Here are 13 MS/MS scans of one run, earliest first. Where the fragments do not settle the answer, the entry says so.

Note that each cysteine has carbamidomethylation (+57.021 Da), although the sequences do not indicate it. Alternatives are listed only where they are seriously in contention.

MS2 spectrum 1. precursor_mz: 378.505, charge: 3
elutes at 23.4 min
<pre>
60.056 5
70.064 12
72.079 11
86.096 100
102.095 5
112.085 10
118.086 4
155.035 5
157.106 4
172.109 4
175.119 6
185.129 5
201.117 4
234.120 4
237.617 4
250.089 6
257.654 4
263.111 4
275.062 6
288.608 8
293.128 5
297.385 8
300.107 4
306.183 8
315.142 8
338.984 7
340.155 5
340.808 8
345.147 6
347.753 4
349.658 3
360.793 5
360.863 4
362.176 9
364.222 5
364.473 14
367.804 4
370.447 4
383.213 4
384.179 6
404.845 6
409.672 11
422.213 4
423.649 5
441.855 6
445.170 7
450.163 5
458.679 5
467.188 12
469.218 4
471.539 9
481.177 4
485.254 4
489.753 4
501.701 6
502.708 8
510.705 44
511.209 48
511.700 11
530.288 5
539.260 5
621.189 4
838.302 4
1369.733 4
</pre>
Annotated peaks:
mz,ion
175.119,y_1
288.608,y_4++
409.672,y_6++
467.188,y_7++
510.705,y_8++
340.808,y_8+++
157.106,y_1-H2O
458.679,y_7-NH3++
501.701,y_8-H2O++
70.064,imm(P)
86.096,imm(L/I)
112.085,imm(R-NH3)
511.209,y_8++ M+1
Best match: LSDELHPER with a calcium ion in place of two protons (+37.947 Da); the site is not settled
Certainty: 0.90
Not ruled out: none close

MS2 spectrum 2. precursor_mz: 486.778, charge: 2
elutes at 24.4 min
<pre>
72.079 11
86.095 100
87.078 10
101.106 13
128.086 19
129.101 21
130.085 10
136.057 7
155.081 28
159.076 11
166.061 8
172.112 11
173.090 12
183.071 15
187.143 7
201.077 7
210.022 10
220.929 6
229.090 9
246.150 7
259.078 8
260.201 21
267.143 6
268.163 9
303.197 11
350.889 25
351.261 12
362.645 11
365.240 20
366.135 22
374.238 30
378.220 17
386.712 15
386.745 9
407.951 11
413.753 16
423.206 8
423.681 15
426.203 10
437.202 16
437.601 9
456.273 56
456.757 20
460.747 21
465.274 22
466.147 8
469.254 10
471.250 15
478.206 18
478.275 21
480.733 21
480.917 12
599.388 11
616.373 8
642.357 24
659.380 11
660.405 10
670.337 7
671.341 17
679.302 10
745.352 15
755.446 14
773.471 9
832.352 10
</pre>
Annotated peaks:
mz,ion
260.201,y_2
374.238,y_3
659.380,y_5
386.745,y_6++
129.101,y_1-H2O
130.085,y_1-NH3
471.250,y_4-NH3
642.357,y_5-NH3
755.446,y_6-NH3
378.220,y_6-NH3++
173.090,a_2
86.095,imm(L/I)
101.106,imm(K)
Best match: EAIK[+43.0058]NNLK
Certainty: 0.90
Not ruled out: none close

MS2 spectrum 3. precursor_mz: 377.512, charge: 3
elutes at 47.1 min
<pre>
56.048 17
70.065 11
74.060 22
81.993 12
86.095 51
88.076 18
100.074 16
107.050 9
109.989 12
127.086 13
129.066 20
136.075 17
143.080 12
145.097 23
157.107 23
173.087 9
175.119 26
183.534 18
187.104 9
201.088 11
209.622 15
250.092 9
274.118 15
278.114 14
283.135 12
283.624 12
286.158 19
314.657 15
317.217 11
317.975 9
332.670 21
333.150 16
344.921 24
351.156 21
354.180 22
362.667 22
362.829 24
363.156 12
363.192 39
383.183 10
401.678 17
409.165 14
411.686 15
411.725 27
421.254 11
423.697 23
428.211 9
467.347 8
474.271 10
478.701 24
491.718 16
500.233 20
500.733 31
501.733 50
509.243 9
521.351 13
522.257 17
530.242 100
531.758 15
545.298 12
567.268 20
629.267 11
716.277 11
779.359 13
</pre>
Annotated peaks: nothing assigned
Best match: not identified

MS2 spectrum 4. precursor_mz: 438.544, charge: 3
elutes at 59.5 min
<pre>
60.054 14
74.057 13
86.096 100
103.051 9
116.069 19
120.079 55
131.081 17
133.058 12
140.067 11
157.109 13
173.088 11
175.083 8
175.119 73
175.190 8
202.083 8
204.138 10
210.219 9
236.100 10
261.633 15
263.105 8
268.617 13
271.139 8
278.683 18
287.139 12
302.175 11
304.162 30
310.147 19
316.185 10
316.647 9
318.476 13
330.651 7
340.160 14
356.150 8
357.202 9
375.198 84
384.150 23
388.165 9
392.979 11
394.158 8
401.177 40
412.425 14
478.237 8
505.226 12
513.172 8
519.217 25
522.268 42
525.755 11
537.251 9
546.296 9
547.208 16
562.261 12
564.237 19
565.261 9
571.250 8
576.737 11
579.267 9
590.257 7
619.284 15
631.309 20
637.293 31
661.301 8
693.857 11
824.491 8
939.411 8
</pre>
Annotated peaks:
mz,ion
175.119,y_1
304.162,y_2
375.198,y_3
522.268,y_4
261.633,y_4++
637.293,y_5
401.177,b_3
564.237,b_4
939.411,b_7
157.109,y_1-H2O
287.139,y_2-NH3
619.284,y_5-H2O
310.147,y_5-H2O++
384.150,b_3-NH3
547.208,b_4-NH3
330.651,b_5-NH3++
388.165,b_6-NH3++
202.083,a_2
263.105,internal-DF
86.096,imm(L/I)
120.079,imm(F)
Best match: DNK[+43.0058]YLDFAER
Certainty: 0.45
Not ruled out: [+43.0058]-DNKYLDFAER [0.40]
The fragments leave the site open.

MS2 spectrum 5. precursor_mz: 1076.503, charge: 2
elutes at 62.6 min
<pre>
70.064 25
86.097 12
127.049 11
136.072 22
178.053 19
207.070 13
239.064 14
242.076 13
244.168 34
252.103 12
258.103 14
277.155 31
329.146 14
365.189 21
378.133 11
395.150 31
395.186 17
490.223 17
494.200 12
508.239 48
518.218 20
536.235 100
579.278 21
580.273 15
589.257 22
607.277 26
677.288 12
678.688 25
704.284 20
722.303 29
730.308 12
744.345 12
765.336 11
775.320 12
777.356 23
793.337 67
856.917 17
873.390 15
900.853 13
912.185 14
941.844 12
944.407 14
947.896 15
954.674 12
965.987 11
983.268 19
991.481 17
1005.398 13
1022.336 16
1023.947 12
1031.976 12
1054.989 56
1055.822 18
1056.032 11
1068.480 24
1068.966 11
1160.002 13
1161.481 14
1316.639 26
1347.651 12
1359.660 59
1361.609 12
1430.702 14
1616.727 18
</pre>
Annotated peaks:
mz,ion
244.168,y_2
777.356,y_6
991.481,y_8
1359.660,y_12
1430.702,y_13
1616.727,y_15
536.235,b_5
607.277,b_6
722.303,b_7
793.337,b_8
856.917,y_16-NH3++
127.049,b_2-H2O
242.076,b_3-H2O
518.218,b_5-H2O
589.257,b_6-H2O
704.284,b_7-H2O
775.320,b_8-H2O
508.239,a_5
579.278,a_6
277.155,internal-YL
70.064,imm(P)
86.097,imm(L/I)
Best match: GSDYLADAPAAETLCK[+43.0058]DSPK
Certainty: 0.35
Not ruled out: none close

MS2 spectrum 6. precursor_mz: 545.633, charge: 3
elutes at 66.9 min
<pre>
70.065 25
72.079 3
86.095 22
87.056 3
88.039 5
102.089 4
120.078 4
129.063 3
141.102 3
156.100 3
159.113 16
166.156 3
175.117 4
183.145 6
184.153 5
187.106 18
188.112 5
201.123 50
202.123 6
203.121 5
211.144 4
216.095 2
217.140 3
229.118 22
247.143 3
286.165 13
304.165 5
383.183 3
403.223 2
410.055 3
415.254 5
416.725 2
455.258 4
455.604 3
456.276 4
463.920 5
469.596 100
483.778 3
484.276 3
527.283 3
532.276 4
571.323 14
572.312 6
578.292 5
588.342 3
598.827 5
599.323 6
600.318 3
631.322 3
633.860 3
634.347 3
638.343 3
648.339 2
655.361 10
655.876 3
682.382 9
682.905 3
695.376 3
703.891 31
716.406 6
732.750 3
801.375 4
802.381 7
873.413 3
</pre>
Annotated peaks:
mz,ion
175.117,y_1
588.342,y_4
716.406,y_5
415.254,y_6++
483.778,y_7++
598.827,y_9++
655.361,y_10++
703.891,y_11++
469.596,y_11+++
229.118,b_2
571.323,y_4-NH3
286.165,y_4-NH3++
695.376,y_11-NH3++
88.039,a_1
201.123,a_2
211.144,internal-IP
484.276,internal-IQEL
578.292,internal-PLTEH
70.065,imm(P)
86.095,imm(L/I)
Best match: DIPLTEHIQELK[+43.0058]R
Certainty: 0.70
Not ruled out: none close

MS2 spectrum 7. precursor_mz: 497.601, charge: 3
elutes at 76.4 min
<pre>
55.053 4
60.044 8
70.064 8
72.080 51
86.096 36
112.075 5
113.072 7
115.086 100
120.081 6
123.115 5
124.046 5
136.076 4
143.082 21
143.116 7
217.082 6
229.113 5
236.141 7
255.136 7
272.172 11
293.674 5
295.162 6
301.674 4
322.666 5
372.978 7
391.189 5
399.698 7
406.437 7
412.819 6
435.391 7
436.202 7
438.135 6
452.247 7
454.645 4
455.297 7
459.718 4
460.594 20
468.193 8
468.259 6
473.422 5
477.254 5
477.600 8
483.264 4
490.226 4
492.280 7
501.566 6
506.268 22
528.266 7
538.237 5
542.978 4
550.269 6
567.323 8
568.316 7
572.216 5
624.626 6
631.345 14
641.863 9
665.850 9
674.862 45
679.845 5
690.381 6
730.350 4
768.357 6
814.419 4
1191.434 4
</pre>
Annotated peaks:
mz,ion
272.172,y_2
506.268,y_4
631.345,y_11++
674.862,y_12++
143.082,b_1
665.850,y_12-H2O++
399.698,b_7-NH3++
528.266,b_10-NH3++
115.086,a_1
60.044,imm(S)
70.064,imm(P)
72.080,imm(V)
86.096,imm(L/I)
120.081,imm(F)
Best match: [+43.0058]-VSQRPFGGLSFPR
Certainty: 0.30
Not ruled out: none close

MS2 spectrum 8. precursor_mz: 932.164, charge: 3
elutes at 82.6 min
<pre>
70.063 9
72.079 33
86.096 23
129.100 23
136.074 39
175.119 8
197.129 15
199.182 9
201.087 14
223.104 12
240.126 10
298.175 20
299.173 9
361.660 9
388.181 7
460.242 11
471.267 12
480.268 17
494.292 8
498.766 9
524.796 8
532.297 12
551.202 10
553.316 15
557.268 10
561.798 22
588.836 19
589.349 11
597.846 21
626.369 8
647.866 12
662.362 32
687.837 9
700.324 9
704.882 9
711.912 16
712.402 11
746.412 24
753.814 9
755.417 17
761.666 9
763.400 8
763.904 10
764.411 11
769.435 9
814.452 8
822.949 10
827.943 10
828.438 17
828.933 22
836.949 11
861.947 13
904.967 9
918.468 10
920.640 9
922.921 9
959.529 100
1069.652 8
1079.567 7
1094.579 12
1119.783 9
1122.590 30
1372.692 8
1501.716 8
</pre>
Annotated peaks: nothing assigned
Best match: no confident match

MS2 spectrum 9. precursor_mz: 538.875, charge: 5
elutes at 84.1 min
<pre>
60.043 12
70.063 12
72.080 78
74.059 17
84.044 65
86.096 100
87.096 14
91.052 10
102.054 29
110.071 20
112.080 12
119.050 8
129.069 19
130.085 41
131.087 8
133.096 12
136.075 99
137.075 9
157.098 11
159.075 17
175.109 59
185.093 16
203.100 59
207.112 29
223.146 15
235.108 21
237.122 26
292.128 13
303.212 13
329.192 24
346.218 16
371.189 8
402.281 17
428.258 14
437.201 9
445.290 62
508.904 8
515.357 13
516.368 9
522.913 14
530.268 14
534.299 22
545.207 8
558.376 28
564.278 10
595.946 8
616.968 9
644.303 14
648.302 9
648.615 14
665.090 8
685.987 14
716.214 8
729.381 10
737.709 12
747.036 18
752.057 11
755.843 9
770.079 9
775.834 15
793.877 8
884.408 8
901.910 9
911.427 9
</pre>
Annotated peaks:
mz,ion
346.218,y_2
445.290,y_3
223.146,y_3++
558.376,y_4
752.057,y_19+++
203.100,b_2
437.201,b_4
329.192,y_2-NH3
428.258,y_3-NH3
185.093,b_2-H2O
74.059,a_1
175.109,a_2
159.075,internal-TG
207.112,internal-YA-CO
235.108,internal-YA
292.128,internal-YAG
371.189,internal-EQL
72.080,imm(V)
84.044,imm(E-H2O)
86.096,imm(L/I)
102.054,imm(E)
110.071,imm(H)
136.075,imm(Y)
Best match: TTYAGAETGHQLLHTMYEQLVK[+43.0058]R
Certainty: 0.25
Not ruled out: none close

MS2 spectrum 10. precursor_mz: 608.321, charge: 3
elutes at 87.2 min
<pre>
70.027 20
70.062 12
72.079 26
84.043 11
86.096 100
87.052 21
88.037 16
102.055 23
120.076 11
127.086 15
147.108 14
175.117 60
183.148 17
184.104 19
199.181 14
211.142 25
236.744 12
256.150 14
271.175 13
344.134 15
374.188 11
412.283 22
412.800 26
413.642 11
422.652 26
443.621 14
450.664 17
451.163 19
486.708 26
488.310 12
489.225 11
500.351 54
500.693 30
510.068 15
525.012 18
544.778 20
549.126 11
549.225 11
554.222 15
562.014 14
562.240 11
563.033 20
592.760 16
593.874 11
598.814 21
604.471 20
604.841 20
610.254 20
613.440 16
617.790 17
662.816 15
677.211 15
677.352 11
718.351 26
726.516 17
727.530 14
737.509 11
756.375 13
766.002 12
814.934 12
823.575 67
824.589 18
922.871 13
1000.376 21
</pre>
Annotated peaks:
mz,ion
175.117,y_1
500.351,y_4
613.440,y_5
726.516,y_6
823.575,y_7
422.652,b_9++
451.163,b_10++
1000.376,b_11
500.693,b_11++
549.225,b_12++
271.175,y_2-NH3
413.642,b_9-H2O++
70.062,imm(P)
72.079,imm(V)
86.096,imm(L/I)
102.055,imm(E)
Best match: AGAGPHGEEGVPLLIVLR and a calcium ion in place of two protons (+37.947 Da), position not fixed by the fragments
Certainty: 0.40
Not ruled out: none close

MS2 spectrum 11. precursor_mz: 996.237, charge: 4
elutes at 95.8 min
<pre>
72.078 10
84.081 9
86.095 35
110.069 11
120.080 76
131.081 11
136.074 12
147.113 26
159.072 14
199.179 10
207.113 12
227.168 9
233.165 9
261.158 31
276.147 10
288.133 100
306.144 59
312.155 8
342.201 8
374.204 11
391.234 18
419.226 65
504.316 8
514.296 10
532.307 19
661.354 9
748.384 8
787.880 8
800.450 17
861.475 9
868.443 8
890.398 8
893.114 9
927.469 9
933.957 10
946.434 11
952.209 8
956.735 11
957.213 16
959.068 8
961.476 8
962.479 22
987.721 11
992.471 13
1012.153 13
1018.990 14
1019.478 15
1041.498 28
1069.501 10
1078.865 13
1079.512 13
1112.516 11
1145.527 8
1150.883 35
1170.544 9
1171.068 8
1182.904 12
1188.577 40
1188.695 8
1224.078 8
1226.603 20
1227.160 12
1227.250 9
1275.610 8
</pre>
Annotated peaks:
mz,ion
147.113,y_1
800.450,y_8
661.354,y_12++
868.443,y_16++
961.476,y_18++
1018.990,y_19++
1069.501,y_20++
1170.544,y_22++
1012.153,y_28+++
1078.865,y_30+++
1150.883,y_32+++
1188.577,y_33+++
306.144,b_3
419.226,b_4
532.307,b_5
748.384,b_7
861.475,b_8
288.133,b_3-H2O
514.296,b_5-H2O
131.081,a_2
391.234,a_4
504.316,a_5
233.165,internal-FL-CO
261.158,internal-FL
342.201,internal-LLD
72.078,imm(V)
84.081,imm(K-NH3)
86.095,imm(L/I)
110.069,imm(H)
120.080,imm(F)
136.074,imm(Y)
Best match: ASFLLDTLSVVHETETTTN[+0.9840]GEGEEVETYKPGTLGVEK
Certainty: 0.90
Not ruled out: none close

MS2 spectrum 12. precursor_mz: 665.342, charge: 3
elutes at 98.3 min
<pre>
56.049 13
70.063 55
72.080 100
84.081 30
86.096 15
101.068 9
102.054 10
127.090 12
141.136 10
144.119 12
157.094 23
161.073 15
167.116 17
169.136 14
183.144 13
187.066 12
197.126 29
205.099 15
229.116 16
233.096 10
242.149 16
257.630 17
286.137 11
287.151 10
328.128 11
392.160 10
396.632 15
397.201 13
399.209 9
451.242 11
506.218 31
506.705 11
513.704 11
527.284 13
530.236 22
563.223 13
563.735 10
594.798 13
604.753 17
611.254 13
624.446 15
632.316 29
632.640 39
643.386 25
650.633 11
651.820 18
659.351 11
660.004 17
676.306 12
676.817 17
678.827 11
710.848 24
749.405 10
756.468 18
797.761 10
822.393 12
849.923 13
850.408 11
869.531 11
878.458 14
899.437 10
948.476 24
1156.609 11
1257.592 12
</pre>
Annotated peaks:
mz,ion
643.386,y_6
756.468,y_7
899.437,y_16++
632.316,y_17+++
197.126,b_2
169.136,a_2
242.149,internal-GIA
70.063,imm(P)
72.080,imm(V)
86.096,imm(L/I)
Best match: VPVYDGNLDNIIGIANIR and a calcium ion in place of two protons (+37.947 Da), position not fixed by the fragments
Certainty: 0.40
Not ruled out: none close

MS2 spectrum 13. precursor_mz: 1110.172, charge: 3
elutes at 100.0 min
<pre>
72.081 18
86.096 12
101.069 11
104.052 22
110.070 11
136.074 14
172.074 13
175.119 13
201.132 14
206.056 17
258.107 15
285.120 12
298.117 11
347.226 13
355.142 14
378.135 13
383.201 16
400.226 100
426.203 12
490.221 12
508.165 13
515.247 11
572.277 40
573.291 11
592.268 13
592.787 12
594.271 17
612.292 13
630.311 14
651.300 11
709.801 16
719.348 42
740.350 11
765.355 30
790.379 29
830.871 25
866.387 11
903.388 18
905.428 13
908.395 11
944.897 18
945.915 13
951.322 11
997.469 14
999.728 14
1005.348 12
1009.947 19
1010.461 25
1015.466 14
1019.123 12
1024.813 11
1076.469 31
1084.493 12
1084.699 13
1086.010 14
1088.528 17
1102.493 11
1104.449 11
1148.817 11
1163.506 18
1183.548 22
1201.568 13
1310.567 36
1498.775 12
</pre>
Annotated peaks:
mz,ion
175.119,y_1
400.226,y_3
515.247,y_4
572.277,y_5
719.348,y_6
790.379,y_7
1076.469,y_10
1163.506,y_11
1310.567,y_12
630.311,b_6
1015.466,b_9
1102.493,b_10
1201.568,b_11
383.201,y_3-NH3
612.292,b_6-H2O
740.350,b_7-H2O
997.469,b_9-H2O
1084.493,b_10-H2O
1183.548,b_11-H2O
258.107,internal-QE
72.081,imm(V)
86.096,imm(L/I)
104.052,imm(M)
Best match: LTETGQQQESVQEAMMNIFSN[+0.9840]GNAFGDPQR
Certainty: 0.75
Not ruled out: LTETGQQQESVQEAMMNIFSNGN[+0.9840]AFGDPQR [0.15]
The fragments leave the site open.

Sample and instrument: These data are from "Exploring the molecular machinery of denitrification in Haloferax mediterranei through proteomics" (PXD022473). organism=Haloferax mediterranei ATCC 33500. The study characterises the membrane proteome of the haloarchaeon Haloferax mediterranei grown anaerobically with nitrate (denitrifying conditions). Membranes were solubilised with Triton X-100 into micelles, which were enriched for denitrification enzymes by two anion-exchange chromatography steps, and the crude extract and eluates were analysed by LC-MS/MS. Recorded for this sample: strain: R-4 (ATCC 33500); material: membrane fraction (detergent micelles); genotype: wild type; treatment: anaerobic with 50 mM nitrate (denitrifying); time: 6 days anaerobic incubation; medium: 20% salt water with 0.5% yeast extract; extract: Triton X-100 solubilised membrane proteins; method: reversed-phase peptide LC, positive ESI QTOF, Auto MS/MS. Digestion enzyme: trypsin. Fragmentation was carried out by CID.